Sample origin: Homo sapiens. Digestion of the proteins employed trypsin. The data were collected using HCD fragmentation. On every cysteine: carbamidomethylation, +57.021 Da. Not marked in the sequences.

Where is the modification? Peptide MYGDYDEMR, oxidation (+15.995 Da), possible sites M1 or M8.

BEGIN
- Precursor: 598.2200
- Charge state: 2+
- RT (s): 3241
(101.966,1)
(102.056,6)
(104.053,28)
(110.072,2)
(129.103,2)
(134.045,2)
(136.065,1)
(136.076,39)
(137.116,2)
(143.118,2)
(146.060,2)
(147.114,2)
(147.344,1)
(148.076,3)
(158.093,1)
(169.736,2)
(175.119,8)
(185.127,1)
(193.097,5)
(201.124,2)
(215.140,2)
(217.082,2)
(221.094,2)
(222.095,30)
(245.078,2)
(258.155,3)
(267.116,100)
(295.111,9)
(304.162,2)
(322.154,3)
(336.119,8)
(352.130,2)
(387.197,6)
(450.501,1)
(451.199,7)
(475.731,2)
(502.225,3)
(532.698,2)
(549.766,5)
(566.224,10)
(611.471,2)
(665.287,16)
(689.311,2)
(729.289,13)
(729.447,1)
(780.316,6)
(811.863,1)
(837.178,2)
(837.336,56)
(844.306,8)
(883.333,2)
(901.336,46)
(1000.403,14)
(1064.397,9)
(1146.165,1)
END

Result: site M8, MYGDYDEM(ox)R. Putting the modification on M8 matches y4 at 566.224, y5 at 729.289 and y7 at 901.336; putting it on M1 does not.

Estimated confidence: secure
Peak assignments: 267.116: a2 | 837.336: y7-CH4SO | 901.336: y7 | 136.076: immonium Y | 104.053: immonium M | 665.287: y5-CH4SO | 1000.403: y8-CH4SO | 729.289: y5 | 566.224: y4 | 295.111: b2 | 1064.397: y8 | 175.119: y1 | 336.119: int. YGD | 844.306: y6 | 451.199: y3 | 102.056: immonium E | 780.316: y6-CH4SO | 387.197: y3-CH4SO | 193.097: int. YG-CO | 502.225: y4-CH4SO | 322.154: y2 | 258.155: y2-CH4SO | 217.082: int. DE-CO | 352.130: b3 | 245.078: int. DE | 532.698: y8(2+) | 883.333: y7-H2O | 221.094: int. YG | 158.093: y1-NH3